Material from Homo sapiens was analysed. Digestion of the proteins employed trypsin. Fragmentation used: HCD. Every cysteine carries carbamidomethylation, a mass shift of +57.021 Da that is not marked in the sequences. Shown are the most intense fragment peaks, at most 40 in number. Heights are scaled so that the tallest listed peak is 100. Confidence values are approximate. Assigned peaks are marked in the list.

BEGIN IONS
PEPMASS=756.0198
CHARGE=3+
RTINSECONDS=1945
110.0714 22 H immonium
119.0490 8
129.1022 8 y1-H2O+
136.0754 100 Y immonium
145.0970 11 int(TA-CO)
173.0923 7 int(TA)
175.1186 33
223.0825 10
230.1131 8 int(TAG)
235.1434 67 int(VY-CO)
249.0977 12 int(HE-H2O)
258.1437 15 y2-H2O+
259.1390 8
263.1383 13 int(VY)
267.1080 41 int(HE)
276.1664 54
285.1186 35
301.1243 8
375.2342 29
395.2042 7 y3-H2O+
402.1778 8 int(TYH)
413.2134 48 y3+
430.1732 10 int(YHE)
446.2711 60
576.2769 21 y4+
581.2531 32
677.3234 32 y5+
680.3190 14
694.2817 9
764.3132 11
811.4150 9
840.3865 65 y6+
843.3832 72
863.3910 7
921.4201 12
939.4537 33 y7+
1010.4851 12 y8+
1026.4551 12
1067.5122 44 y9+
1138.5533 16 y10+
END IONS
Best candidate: (ac)-MTRHGKNCTAGAVYTYHEK (fairly confident)
PTMs: acetylation on the N-terminus
Elemental formula: C96H148N30O30S2
Calculated mass: 2265.0419 Da
Source protein: Nitric oxide synthase-interacting protein (NOSIP, Q9Y314)
Residues the ladder does not order: M1-T9, H17-K19